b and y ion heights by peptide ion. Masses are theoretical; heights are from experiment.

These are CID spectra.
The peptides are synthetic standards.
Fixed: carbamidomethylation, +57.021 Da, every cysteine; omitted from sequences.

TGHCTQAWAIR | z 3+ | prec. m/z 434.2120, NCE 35
144.605 1 y_2^2
159.076 10 b_2
175.119 9 y_1
180.124 1 y_3^2
228.587 1 b_4^2
273.163 32 y_4^2
279.110 4 b_5^2
288.203 24 y_2
296.135 5 b_3
308.682 15 y_5^2
343.140 26 b_6^2
359.240 92 y_3
372.711 6 y_6^2
378.658 43 b_7^2
456.166 4 b_4
471.698 29 b_8^2
503.250 6 y_8^2
507.217 19 b_9^2
545.319 100 y_4
557.214 17 b_5
563.759 5 b_10^2
571.780 5 y_9^2
600.291 28 y_10^2
616.357 56 y_5
685.272 12 b_6
744.415 2 y_6
756.309 26 b_7
942.389 1 b_8
1013.426 1 b_9

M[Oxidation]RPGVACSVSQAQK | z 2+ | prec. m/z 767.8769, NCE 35
275.171 3 y_2
304.144 13 b_2
346.208 22 y_3
458.218 8 b_4
557.286 18 b_5
561.299 37 y_5
595.276 20 b_11^2
616.309 24 y_12^2
628.324 14 b_6
630.795 58 b_12^2
660.367 11 y_6
788.354 19 b_7
875.386 4 b_8
907.430 12 y_8
974.455 51 b_9
1061.487 36 b_10
1189.545 39 b_11
1231.610 100 y_12
1260.582 56 b_12
1387.711 14 y_13
1388.641 39 b_13

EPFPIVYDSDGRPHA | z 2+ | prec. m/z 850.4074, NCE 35
324.167 12 y_3
370.178 1 y_7^2
374.171 3 b_3
427.691 2 y_8^2
471.224 2 b_4
480.268 10 y_4
509.223 3 y_9^2
537.289 34 y_5
558.757 2 y_10^2
584.308 4 b_5
615.299 3 y_11^2
652.316 9 y_6
663.826 76 y_12^2
683.376 12 b_6
688.828 4 b_12^2
737.354 93 b_13^2
737.360 93 y_13^2
739.348 40 y_7
785.886 23 y_14^2
805.884 100 b_14^2
854.375 10 y_8
961.467 5 b_8
1017.438 88 y_9
1048.499 1 b_9
1116.507 59 y_10
1163.526 8 b_10
1220.547 1 b_11
1229.591 4 y_11
1326.644 22 y_12
1376.648 6 b_12
1473.701 3 b_13
1473.712 3 y_13
1570.765 3 y_14

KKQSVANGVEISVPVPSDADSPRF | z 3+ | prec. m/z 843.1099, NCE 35
257.197 1 b_2
286.182 1 b_5^2
311.153 1 y_5^2
322.187 1 y_2
346.672 1 y_6^2
385.256 1 b_3
404.185 1 y_7^2
407.233 1 b_8^2
419.240 1 y_3
447.701 1 y_8^2
456.767 1 b_9^2
472.288 1 b_4
496.228 15 y_9^2
506.272 5 y_4
521.288 2 b_10^2
571.356 3 b_5
577.830 6 b_11^2
594.288 15 y_11^2
621.299 9 y_5
621.346 9 b_12^2
642.393 1 b_6
643.822 3 y_12^2
670.880 100 b_13^2
687.338 1 y_13^2
692.336 2 y_6
719.407 3 b_14^2
756.436 1 b_7
768.941 28 b_15^2
807.363 3 y_7
808.402 2 y_15^2
813.458 1 b_8
817.467 1 b_16^2
886.447 1 y_17^2
894.395 2 y_8
912.526 2 b_9
918.497 3 b_18^2
943.468 1 y_18^2
954.015 1 b_19^2
978.987 1 y_19^2
991.448 32 y_9
1011.529 6 b_20^2
1028.521 1 y_20^2
1041.569 1 b_10
1055.045 2 b_21^2
1090.516 2 y_10
1103.571 1 b_22^2
1154.653 1 b_11
1181.622 1 b_23^2
1187.569 97 y_11
1200.114 3 y_23^2
1241.685 1 b_12
1286.638 2 y_12
1340.753 12 b_13
1373.670 2 y_13
1437.806 1 b_14
1486.754 1 y_14
1536.874 1 b_15
1615.796 1 y_15

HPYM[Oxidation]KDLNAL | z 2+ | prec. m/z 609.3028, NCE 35
203.139 1 y_2
235.119 50 b_2
317.182 1 y_3
337.160 1 b_5^2
337.198 1 y_6^2
394.673 1 b_6^2
398.182 2 b_3
430.266 3 y_4
451.215 3 b_7^2
492.247 2 y_8^2
508.237 2 b_8^2
540.773 100 y_9^2
543.755 24 b_9^2
545.218 7 b_4
545.293 7 y_5
673.313 5 b_5
673.388 5 y_6
788.340 4 b_6
820.423 7 y_7
901.424 4 b_7
983.487 56 y_8
1015.467 1 b_8
1080.539 12 y_9
1086.504 1 b_9

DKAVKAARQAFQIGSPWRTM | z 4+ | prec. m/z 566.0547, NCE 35
181.448 1 b_5^3
205.127 1 b_6^3
207.621 1 b_4^2
244.129 2 b_2
251.106 1 y_2
271.668 1 b_5^2
297.147 1 y_4^2
307.187 1 b_6^2
315.166 1 b_3
323.526 1 b_9^3
345.673 52 y_5^2
347.205 1 b_10^3
389.189 13 y_6^2
396.228 2 b_11^3
407.207 4 y_3
414.235 3 b_4
417.700 4 y_7^2
420.756 1 b_8^2
438.914 52 b_12^3
474.242 2 y_8^2
484.785 1 b_9^2
495.616 1 b_14^3
520.304 3 b_10^2
524.627 100 b_15^3
526.605 2 y_13^3
538.271 4 y_9^2
542.330 11 b_5
550.284 1 y_14^3
573.963 1 y_15^3
593.286 18 y_4
611.805 1 y_10^2
613.367 2 b_6
616.661 1 y_16^3
619.004 2 b_17^3
647.324 1 y_11^2
649.684 3 y_17^3
657.867 79 b_12^2
671.038 5 b_18^3
673.363 2 y_18^3
684.404 1 b_7
690.339 51 y_5
704.720 7 b_19^3
711.353 1 y_12^2
714.410 26 b_13^2
742.920 23 b_14^2
777.371 24 y_6
786.436 57 b_15^2
789.404 1 y_13^2
834.393 18 y_7
840.505 1 b_8
860.441 1 y_15^2
924.489 1 y_16^2
947.477 3 y_8
968.564 1 b_9
974.023 1 y_17^2
1009.541 1 y_18^2
1039.601 1 b_10
1075.535 1 y_9

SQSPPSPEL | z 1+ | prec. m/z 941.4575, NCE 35
358.197 3 y_3
400.183 1 b_4
445.229 1 y_4
497.235 1 b_5
542.282 4 y_5
584.267 11 b_6
639.335 100 y_6
681.320 1 b_7
726.367 35 y_7
810.363 9 b_8
854.425 1 y_8

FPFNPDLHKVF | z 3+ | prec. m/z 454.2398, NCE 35
166.086 10 y_1
197.128 1 y_3^2
245.128 9 b_2
265.155 2 y_2
265.658 10 y_4^2
322.200 100 y_5^2
392.197 2 b_3
393.250 6 y_3
428.240 13 y_7^2
484.735 2 b_8^2
485.261 7 y_8^2
506.240 5 b_4
530.309 10 y_4
548.782 5 b_9^2
558.795 40 y_9^2
598.317 16 b_10^2
603.293 1 b_5
607.322 57 y_10^2
643.393 4 y_5
718.320 36 b_6
758.420 1 y_6
831.404 1 b_7
855.472 6 y_7
968.462 1 b_8
969.515 1 y_8
1116.584 1 y_9

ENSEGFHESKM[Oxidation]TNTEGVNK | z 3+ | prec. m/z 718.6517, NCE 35
209.126 1 y_4^2
244.093 5 b_2
261.156 9 y_2
324.172 1 y_6^2
331.125 2 b_3
360.224 1 y_3
381.193 1 y_7^2
401.162 1 b_7^2
417.246 21 y_4
460.167 1 b_4
505.235 10 y_9^2
509.199 1 b_9^2
517.189 2 b_5
546.288 13 y_5
569.282 12 y_10^2
573.247 7 b_10^2
612.798 63 y_11^2
646.764 11 b_11^2
647.336 35 y_6
664.257 10 b_6
677.319 40 y_12^2
697.288 100 b_12^2
745.849 42 y_13^2
754.310 8 b_13^2
761.379 20 y_7
801.316 8 b_7
804.833 8 b_14^2
819.383 18 y_14^2
847.894 91 y_15^2
862.427 30 y_8
869.355 8 b_15^2
897.865 5 b_16^2
912.415 43 y_16^2
930.359 25 b_8
955.931 87 y_17^2
1004.421 16 b_18^2
1009.462 21 y_9
1012.953 4 y_18^2
1017.391 5 b_9
1137.557 1 y_10
1145.486 5 b_10
1224.589 1 y_11
1353.631 1 y_12
1490.690 1 y_13
1507.612 1 b_13

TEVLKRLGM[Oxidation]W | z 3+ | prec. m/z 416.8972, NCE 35
205.097 5 y_1
231.098 23 b_2
286.176 3 b_5^2
330.166 3 b_3
339.673 1 y_5^2
352.133 1 y_2
364.227 1 b_6^2
409.154 1 y_3
443.250 1 b_4
449.279 1 b_8^2
460.263 10 y_7^2
509.797 100 y_8^2
522.238 2 y_4
522.797 14 b_9^2
571.345 19 b_5
574.318 16 y_9^2
678.339 1 y_5
727.446 1 b_6
806.434 1 y_6
897.552 1 b_8
919.518 1 y_7

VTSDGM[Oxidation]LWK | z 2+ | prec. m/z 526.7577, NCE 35
201.123 2 b_2
288.155 1 b_3
297.159 1 y_4^2
325.670 1 y_5^2
333.192 1 y_2
383.184 1 y_6^2
403.182 1 b_4
426.700 1 y_7^2
446.276 1 y_3
460.204 1 b_5
477.223 100 y_8^2
593.312 1 y_4
607.239 1 b_6
650.333 1 y_5
720.323 1 b_7
765.360 1 y_6
852.392 9 y_7
906.403 1 b_8
953.440 6 y_8

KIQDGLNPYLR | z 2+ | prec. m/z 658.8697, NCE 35
242.186 4 b_2
288.203 3 y_2
328.192 1 b_6^2
331.685 1 y_5^2
370.245 3 b_3
385.214 2 b_7^2
388.227 1 y_6^2
433.740 1 b_8^2
451.266 1 y_3
474.251 1 y_8^2
485.272 54 b_4
538.280 4 y_9^2
542.293 2 b_5
548.319 30 y_4
571.814 1 b_10^2
594.822 10 y_10^2
662.362 6 y_5
769.420 11 b_7
775.446 6 y_6
832.468 100 y_7
866.473 1 b_8
947.495 30 y_8
1029.536 7 b_9
1075.553 40 y_9
1142.620 6 b_10
1188.637 21 y_10

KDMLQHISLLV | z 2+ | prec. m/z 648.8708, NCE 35
231.170 3 y_2
244.129 1 b_2
341.218 1 y_6^2
344.254 2 y_3
375.170 1 b_3
377.189 1 b_6^2
405.248 2 y_7^2
431.286 2 y_4
433.731 3 b_7^2
477.247 7 b_8^2
488.254 3 b_4
527.310 3 y_9^2
533.789 26 b_9^2
590.331 100 b_10^2
616.312 13 b_5
681.429 5 y_6
753.371 9 b_6
809.488 3 y_7
866.455 12 b_7
922.572 2 y_8
953.487 5 b_8
1053.613 1 y_9
1066.571 9 b_9
1168.639 6 y_10
1179.655 2 b_10

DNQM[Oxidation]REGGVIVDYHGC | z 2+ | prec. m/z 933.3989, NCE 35
358.136 5 b_3
373.129 20 y_3
452.683 1 b_8^2
502.217 5 b_9^2
505.171 1 b_4
510.234 1 y_9^2
536.192 60 y_4
538.745 1 y_10^2
558.759 1 b_10^2
603.266 1 y_11^2
608.293 2 b_11^2
651.219 35 y_5
661.272 3 b_5
665.806 2 b_12^2
681.317 1 y_12^2
747.338 2 b_13^2
750.288 25 y_6
754.835 4 y_13^2
790.315 9 b_6
815.868 53 b_14^2
818.864 5 y_14^2
844.378 61 b_15^2
847.336 4 b_7
863.372 23 y_7
875.885 100 y_15^2
904.358 4 b_8
962.440 2 y_8
1003.426 20 b_9
1019.461 3 y_9
1076.483 11 y_10
1116.510 25 b_10
1205.526 3 y_11
1215.579 42 b_11
1330.606 77 b_12
1361.627 3 y_12
1493.669 24 b_13
1508.662 1 y_13
1630.728 1 b_14
1687.749 1 b_15